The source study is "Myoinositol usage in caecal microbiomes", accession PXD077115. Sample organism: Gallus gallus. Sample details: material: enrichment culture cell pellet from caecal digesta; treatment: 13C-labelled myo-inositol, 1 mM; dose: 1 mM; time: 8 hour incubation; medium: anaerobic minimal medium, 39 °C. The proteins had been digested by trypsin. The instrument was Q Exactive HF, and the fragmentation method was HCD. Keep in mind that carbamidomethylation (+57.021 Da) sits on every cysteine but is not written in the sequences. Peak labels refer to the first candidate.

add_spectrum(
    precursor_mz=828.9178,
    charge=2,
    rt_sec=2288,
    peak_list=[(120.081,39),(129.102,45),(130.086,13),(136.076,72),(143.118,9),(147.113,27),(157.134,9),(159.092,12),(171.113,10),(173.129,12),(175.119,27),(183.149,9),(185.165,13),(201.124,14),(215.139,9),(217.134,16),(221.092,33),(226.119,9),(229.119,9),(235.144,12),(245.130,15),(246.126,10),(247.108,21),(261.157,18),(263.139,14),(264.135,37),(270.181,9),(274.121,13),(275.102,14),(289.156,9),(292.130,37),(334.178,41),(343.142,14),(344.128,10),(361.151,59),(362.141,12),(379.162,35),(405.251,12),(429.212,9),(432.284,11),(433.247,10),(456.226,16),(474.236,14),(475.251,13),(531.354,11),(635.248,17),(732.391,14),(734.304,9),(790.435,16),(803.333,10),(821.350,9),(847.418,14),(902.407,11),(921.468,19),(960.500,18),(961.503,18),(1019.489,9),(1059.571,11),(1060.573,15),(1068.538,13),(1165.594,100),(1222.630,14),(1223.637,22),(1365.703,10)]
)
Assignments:
m/z 147.11: y(1) +K
m/z 432.28: y(4) +SVV
m/z 531.35: y(5) +V
m/z 790.44: y(8) +GSD
m/z 921.47: y(9) +M
m/z 1068.54: y(10) +F
m/z 1165.59: y(11) +P
m/z 1365.70: y(13) +SI
m/z 292.13: b(2) +QY
m/z 379.16: b(3) +S
m/z 129.10: y(1)-18
m/z 130.09: y(1)-17
m/z 274.12: b(2)-18
m/z 275.10: b(2)-17
m/z 361.15: b(3)-18
m/z 362.14: b(3)-17
m/z 474.24: b(4)-18
m/z 264.14: a(2)
m/z 173.13: int SI-28
m/z 201.12: int SI
m/z 217.13: int PF-28
m/z 245.13: int PF
m/z 635.25: int PFMGSD
m/z 120.08: immonium F
m/z 136.08: immonium Y
Top candidate: QYSIPFMGSDVSVVK
Chance of being right: 99%
PTMs: none; Elemental formula: C75H117N17O23S; Calculated monoisotopic mass: 1655.8229 Da; Precursor mass error: -1.1 ppm; Cleavages seen: 9 of 14; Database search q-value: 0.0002; Residues whose order the peaks leave open: Q1-Y2, G8-D10, S12-V14